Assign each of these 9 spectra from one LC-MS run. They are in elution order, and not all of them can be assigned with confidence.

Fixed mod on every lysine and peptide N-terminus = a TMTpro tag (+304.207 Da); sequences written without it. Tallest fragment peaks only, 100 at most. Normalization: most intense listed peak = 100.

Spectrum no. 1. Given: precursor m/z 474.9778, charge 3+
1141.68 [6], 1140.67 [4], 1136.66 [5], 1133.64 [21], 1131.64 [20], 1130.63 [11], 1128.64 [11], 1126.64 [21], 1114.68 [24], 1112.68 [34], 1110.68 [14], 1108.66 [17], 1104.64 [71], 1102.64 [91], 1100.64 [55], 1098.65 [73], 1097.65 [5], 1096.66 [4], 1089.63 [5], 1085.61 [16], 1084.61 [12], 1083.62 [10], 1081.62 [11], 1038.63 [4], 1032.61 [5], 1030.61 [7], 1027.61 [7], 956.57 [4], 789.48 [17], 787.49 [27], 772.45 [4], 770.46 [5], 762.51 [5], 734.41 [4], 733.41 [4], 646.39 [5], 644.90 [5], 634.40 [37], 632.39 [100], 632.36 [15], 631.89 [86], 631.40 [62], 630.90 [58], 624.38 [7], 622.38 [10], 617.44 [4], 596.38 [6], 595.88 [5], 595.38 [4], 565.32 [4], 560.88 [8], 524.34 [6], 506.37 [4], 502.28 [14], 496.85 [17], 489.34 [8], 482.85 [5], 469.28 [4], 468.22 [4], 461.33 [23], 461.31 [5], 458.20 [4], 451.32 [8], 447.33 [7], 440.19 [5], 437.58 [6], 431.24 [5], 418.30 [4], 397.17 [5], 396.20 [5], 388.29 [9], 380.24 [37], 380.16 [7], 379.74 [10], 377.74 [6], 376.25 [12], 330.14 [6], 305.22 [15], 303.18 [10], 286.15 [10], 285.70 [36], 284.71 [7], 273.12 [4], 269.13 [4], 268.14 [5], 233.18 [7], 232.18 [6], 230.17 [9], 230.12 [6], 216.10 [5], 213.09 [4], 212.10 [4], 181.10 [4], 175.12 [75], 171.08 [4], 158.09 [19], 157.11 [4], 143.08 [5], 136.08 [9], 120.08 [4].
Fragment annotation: 175.12 y1; 303.18 y2; 431.24 y3; 502.28 y4; 524.34 y6 2+; 376.25 b1; 489.34 b2; 461.33 b3 2+; 496.85 b4 2+; 560.88 b5 2+; 157.11 y1-H2O; 158.09 y1-NH3; 286.15 y2-NH3; 305.22 cleaved tag
Suggested sequence: ALKAQQR - highly likely
Monoisotopic mass: 1421.8964 Da

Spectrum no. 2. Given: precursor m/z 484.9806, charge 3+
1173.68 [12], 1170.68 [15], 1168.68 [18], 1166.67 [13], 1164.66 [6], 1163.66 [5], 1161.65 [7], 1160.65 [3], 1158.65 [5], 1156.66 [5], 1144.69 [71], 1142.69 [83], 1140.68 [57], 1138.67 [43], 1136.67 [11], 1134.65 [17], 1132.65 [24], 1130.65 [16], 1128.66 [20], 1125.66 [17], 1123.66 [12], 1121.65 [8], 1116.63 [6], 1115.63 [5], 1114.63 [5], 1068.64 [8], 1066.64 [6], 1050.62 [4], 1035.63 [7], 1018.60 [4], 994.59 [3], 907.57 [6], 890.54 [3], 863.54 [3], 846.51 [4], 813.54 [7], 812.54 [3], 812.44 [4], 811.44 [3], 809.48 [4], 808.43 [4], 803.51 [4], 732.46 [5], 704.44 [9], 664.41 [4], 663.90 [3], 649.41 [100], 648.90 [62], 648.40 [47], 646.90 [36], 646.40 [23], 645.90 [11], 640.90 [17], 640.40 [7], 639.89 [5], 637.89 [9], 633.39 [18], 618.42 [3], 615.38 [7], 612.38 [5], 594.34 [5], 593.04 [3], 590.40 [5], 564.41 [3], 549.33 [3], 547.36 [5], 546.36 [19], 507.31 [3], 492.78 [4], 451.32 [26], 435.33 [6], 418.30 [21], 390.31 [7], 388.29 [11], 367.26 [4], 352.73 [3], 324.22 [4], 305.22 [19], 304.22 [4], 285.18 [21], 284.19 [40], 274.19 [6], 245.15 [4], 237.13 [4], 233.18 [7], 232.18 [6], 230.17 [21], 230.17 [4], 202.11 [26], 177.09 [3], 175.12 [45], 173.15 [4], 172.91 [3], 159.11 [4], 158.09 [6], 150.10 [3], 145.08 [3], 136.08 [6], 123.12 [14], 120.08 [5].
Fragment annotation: 175.12 y1; 304.22 y2 2+; 907.57 y5; 1035.63 y6; 418.30 b1; 546.36 b2; 633.39 b3; 732.46 b4; 846.51 b5; 158.09 y1-NH3; 590.40 y2-NH3; 704.44 y3-NH3; 352.73 y3-NH3 2+; 803.51 y4-NH3; 890.54 y5-NH3; 1018.60 y6-NH3; 615.38 b3-H2O; 390.31 a1; 305.22 cleaved tag
Suggested sequence: LQSVNKR - highly likely
Monoisotopic mass: 1451.9069 Da

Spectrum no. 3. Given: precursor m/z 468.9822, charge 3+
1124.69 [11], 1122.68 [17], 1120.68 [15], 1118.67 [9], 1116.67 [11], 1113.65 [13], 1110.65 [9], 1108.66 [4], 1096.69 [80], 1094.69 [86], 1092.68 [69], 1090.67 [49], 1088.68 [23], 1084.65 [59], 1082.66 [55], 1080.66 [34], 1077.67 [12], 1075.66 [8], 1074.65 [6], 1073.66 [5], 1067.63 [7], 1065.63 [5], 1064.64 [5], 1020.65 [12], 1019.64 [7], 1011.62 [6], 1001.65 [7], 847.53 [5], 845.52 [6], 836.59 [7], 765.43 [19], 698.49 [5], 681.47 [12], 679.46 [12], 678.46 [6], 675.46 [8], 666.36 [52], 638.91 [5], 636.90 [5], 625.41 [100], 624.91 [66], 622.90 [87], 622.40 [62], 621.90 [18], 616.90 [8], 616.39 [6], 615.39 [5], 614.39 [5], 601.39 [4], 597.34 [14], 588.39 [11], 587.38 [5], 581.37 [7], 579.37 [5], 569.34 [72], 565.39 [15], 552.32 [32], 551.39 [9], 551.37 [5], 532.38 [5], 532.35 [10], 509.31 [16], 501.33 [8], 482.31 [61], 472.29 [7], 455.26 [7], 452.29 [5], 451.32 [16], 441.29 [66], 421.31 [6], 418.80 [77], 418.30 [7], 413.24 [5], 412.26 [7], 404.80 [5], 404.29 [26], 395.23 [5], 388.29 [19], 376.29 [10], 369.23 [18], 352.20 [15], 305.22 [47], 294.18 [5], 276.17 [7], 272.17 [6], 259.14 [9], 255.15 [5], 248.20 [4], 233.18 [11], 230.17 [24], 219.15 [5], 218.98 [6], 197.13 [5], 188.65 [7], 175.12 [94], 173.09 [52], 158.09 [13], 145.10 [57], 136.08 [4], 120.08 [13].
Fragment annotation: 175.12 y1; 272.17 y2; 369.23 y3; 482.31 y4; 569.34 y5; 836.59 b2; 418.80 b2 2+; 158.09 y1-NH3; 255.15 y2-NH3; 352.20 y3-NH3; 552.32 y5-NH3; 276.17 y5-H2O 2+; 305.22 cleaved tag
Suggested sequence: KVSIPPR - about even / VKSIPPR - less likely

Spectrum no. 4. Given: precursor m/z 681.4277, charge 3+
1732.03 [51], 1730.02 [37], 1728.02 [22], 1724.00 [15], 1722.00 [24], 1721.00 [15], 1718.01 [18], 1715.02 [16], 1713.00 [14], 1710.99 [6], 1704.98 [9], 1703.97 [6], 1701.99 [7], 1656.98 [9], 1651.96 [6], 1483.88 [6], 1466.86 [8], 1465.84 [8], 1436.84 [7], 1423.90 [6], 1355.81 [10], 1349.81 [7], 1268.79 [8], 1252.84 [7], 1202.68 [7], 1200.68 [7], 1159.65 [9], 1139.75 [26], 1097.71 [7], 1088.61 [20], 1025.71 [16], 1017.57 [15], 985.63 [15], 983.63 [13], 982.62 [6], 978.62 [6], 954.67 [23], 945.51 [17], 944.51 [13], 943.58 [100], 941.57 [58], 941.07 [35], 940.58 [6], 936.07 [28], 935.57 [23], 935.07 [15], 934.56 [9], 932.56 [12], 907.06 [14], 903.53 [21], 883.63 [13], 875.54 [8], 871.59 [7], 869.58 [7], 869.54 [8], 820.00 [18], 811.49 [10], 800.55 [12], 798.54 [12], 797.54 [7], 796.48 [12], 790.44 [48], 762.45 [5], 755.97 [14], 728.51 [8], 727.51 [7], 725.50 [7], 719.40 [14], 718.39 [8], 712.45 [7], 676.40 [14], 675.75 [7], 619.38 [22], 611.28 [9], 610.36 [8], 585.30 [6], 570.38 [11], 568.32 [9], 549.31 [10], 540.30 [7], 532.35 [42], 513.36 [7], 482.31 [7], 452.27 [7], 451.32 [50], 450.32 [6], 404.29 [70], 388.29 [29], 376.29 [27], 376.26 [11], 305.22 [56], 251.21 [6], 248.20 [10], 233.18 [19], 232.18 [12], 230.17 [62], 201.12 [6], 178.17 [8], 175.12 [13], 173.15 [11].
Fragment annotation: none
Suggested sequence: unknown

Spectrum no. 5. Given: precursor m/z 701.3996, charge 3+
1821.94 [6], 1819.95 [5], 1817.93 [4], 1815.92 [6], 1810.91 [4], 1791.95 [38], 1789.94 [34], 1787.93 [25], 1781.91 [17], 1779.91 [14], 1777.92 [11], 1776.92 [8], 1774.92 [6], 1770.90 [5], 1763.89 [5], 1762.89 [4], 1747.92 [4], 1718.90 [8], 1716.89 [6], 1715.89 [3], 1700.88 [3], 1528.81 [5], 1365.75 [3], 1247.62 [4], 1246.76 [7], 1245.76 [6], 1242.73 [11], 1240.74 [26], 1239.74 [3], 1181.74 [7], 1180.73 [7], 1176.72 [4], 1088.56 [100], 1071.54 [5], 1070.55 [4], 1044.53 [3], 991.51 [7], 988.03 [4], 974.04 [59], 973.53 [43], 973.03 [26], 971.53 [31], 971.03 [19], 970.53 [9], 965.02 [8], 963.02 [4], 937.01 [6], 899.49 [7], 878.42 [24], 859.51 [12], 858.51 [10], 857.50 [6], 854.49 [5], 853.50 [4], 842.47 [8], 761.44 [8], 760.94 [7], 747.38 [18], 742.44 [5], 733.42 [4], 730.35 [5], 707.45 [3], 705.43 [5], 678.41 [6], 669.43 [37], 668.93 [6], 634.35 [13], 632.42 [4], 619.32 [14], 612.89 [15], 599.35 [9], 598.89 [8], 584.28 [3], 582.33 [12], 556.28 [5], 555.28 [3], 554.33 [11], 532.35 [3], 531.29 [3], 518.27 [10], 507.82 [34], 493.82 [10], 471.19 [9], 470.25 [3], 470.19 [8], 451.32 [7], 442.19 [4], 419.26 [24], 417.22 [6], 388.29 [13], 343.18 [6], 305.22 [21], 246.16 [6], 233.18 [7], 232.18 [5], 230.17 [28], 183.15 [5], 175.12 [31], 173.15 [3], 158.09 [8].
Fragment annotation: 175.12 y1; 246.16 y2; 417.22 y4; 518.27 y5; 619.32 y6; 747.38 y7; 878.42 y8; 991.51 y9; 1088.56 y10; 760.94 y11 2+; 842.47 y12 2+; 419.26 b1; 582.33 b2; 507.82 b3 2+; 612.89 b5 2+; 678.41 b6 2+; 742.44 b7 2+; 158.09 y1-NH3; 343.18 y3-NH3; 730.35 y7-NH3; 1070.55 y10-H2O; 1071.54 y10-NH3; 554.33 a2; 470.25 int. PIMQ; 305.22 cleaved tag; 761.44 y11 2+ M+1
Suggested sequence: NYKPIMQTTGNAR - almost certain
Monoisotopic mass: 2101.1599 Da

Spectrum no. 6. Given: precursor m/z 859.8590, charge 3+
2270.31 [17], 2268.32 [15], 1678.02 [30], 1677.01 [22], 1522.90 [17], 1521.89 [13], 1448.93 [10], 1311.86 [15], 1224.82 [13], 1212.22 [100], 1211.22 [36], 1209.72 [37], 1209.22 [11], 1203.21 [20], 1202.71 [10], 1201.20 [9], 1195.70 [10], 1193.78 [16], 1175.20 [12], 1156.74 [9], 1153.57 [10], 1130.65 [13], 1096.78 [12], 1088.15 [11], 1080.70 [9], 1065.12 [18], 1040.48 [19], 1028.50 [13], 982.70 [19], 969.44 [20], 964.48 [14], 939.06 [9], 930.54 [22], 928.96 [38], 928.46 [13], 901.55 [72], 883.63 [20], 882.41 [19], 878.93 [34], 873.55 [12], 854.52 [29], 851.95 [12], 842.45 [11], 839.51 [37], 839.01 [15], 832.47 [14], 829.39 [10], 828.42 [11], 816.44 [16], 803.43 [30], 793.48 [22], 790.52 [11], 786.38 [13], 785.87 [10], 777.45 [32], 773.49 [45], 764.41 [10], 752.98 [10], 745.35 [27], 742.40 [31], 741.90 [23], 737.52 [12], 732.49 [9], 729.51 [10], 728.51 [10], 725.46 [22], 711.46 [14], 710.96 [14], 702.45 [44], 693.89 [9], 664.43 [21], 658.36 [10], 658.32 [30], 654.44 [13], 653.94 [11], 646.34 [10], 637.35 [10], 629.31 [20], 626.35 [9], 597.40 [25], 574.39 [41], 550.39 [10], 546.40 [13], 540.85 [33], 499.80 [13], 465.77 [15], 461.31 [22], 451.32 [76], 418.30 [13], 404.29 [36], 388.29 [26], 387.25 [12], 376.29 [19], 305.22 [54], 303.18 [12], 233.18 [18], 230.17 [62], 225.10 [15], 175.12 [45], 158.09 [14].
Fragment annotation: 451.32 y1; 883.63 y2; 982.70 y3; 1224.82 y5; 1311.86 y6; 1448.93 y7; 1677.01 y9; 839.01 y9 2+; 404.29 b1; 461.31 b2; 574.39 b3; 702.45 b4; 773.49 b5; 901.55 b6; 741.90 b11 2+; 376.29 a1; 546.40 a3; 873.55 a6; 305.22 cleaved tag; 742.40 b11 2+ M+1; 1678.02 y9 M+1
Suggested sequence: VGLQAQPMHSELVKK - almost certain
Monoisotopic mass: 2576.5294 Da

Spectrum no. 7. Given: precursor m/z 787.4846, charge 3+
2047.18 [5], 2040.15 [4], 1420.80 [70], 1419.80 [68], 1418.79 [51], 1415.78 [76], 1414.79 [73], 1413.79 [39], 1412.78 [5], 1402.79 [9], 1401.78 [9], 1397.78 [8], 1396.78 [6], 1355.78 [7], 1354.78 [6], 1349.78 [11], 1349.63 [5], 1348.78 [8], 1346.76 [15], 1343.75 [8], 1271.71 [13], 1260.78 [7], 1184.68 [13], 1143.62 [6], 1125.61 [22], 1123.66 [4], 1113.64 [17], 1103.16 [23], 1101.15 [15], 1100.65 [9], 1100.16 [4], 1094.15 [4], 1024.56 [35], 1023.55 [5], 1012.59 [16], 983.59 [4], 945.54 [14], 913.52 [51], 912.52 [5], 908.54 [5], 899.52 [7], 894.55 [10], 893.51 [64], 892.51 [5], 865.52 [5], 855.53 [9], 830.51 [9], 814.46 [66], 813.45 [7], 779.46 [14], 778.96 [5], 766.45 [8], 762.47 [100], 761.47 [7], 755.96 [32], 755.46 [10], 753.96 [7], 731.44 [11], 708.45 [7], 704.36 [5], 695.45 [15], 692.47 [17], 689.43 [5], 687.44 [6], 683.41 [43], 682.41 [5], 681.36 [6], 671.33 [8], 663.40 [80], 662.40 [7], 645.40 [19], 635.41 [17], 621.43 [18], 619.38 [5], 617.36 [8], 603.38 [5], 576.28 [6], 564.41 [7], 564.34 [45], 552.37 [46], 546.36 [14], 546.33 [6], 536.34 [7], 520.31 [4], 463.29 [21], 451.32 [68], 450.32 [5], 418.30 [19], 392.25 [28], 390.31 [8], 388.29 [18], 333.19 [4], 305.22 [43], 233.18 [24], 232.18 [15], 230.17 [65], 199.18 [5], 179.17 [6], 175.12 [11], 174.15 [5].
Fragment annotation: 451.32 y1; 564.41 y2; 621.43 y3; 692.47 y4; 855.53 y5; 983.59 y6; 708.45 y7 2+; 418.30 b1; 546.36 b2; 603.38 b3; 731.44 b4; 830.51 b5; 945.54 b6; 689.43 b7 2+; 899.52 y11-NH3 2+; 390.31 a1; 305.22 cleaved tag
Suggested sequence: LQGQVDKQYAGLK - highly likely
Monoisotopic mass: 2359.4045 Da
Probable second peptide in the scan: SATVVMMTK [z=2] - 463.29 b2; 552.37 y2; 564.34 b3; 663.40 b4; 683.41 y3; 762.47 b5; 814.46 y4; 893.51 b6; 913.52 y5; 1012.59 y6; 1024.56 b7; 1113.64 y7; 1125.61 b8; 1184.68 y8

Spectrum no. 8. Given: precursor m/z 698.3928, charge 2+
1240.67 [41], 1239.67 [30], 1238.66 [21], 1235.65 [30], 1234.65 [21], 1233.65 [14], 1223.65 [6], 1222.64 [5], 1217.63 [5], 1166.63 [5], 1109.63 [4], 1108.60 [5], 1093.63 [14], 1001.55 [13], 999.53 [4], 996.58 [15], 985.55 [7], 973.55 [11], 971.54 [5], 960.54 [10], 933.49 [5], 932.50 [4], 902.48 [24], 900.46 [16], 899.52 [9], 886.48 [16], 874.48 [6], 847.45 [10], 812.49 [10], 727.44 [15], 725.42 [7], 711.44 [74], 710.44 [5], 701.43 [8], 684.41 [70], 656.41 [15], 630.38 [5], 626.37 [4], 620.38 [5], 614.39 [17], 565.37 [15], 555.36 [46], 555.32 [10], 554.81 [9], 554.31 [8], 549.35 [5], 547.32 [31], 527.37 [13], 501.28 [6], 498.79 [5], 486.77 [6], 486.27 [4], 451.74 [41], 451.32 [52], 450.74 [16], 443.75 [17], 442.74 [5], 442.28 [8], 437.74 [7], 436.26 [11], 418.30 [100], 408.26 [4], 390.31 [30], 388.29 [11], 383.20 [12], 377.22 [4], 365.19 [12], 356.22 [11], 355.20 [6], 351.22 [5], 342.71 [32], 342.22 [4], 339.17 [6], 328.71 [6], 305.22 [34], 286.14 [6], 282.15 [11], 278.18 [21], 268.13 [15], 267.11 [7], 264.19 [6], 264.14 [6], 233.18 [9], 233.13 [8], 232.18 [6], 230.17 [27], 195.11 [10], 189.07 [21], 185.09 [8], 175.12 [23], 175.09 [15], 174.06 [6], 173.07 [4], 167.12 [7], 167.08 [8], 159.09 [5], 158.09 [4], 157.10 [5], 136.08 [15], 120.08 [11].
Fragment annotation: 175.12 y1; 847.45 y9; 960.54 y10; 436.26 b1; 549.35 b2; 620.38 b3; 1108.60 b9; 158.09 y1-NH3; 342.22 y3-NH3; 408.26 a1; 305.22 cleaved tag
Suggested sequence: MIAMGSAAALR - less likely

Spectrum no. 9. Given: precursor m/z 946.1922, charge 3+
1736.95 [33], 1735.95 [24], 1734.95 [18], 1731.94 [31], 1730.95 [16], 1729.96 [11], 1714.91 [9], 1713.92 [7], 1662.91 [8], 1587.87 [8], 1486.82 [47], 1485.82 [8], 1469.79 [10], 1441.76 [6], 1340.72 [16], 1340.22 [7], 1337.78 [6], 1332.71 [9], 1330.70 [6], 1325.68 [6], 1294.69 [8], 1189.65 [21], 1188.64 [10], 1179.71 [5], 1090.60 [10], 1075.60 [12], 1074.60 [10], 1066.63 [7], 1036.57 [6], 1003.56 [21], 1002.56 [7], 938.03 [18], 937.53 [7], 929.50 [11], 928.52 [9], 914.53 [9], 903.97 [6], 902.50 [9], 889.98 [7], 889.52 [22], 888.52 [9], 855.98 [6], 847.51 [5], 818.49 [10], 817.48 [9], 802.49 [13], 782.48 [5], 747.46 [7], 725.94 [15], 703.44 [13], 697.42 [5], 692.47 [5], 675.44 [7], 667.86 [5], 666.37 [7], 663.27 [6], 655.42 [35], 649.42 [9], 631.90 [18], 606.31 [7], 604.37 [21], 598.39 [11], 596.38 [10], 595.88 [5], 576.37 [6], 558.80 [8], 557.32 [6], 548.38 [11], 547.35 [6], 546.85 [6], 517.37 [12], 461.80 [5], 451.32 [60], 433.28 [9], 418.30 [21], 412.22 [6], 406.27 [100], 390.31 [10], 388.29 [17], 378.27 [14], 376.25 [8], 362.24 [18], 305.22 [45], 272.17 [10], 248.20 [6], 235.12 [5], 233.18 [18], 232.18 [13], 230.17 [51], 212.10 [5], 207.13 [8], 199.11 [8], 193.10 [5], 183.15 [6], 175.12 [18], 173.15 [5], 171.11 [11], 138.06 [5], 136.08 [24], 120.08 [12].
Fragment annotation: 451.32 y1; 649.42 y3; 1066.63 y7; 1179.71 y8; 1337.78 y10; 418.30 b1; 517.37 b2; 747.46 b4; 1036.57 b7; 390.31 a1; 136.08 Imm-Y; 305.22 cleaved tag
Suggested sequence: LVTEMGTYATQSALSSSRPTK - highly likely
Monoisotopic mass: 2835.5297 Da

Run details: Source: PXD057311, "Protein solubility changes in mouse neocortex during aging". Taxon: Mus musculus. Experimental condition: run type: fraction series; material: neocortex; fraction: basic pH fraction 20. The enzyme used for digestion was trypsin. Mass spectrometer Orbitrap Exploris 480, fragmentation HCD.